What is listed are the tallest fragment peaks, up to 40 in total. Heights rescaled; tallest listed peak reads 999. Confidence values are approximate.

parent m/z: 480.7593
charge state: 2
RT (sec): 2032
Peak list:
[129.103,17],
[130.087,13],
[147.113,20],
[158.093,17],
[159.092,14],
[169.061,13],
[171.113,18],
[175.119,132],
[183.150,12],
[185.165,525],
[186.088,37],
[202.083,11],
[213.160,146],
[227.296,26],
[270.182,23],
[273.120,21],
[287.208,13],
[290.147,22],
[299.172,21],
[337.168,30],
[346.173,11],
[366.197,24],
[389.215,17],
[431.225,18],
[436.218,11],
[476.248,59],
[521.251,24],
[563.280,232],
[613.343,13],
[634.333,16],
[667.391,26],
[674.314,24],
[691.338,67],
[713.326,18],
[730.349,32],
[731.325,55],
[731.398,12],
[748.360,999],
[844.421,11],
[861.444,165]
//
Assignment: VLGQSSVDR [0.99]
Elemental formula: C39H69N13O15 | Precursor error: +0.5 ppm | Explained intensity: 89% | Bonds covered: 8 of 8 | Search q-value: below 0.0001 | Precursor neutral mass: 959.504 Da
Fragment ions: 748.360 y7, 185.165 a2, 563.280 y5, 861.444 y8, 213.160 b2, 175.119 y1, 691.338 y6, 476.248 y4, 186.088 int(GQ), 730.349 y7-H2O, 337.168 y6-H2O^2, 674.314 y6-NH3, 270.182 b3, 290.147 y2, 299.172 int(LGQ), 273.120 y2-NH3, 431.225 y8^2, 171.113 int(LG), 158.093 y1-NH3, 389.215 y3, 844.421 y8-NH3, 346.173 y6^2

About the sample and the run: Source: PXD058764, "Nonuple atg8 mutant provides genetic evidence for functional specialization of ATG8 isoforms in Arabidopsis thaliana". The sample was obtained from Arabidopsis thaliana. Recorded for this sample: strain: Col-0; material: seedlings, 7-day-old; extract: streptavidin pull-down of biotinylated proteins, on-bead trypsin digest. The enzyme used for digestion was trypsin. Instrument: Orbitrap Exploris 480; fragmentation: HCD.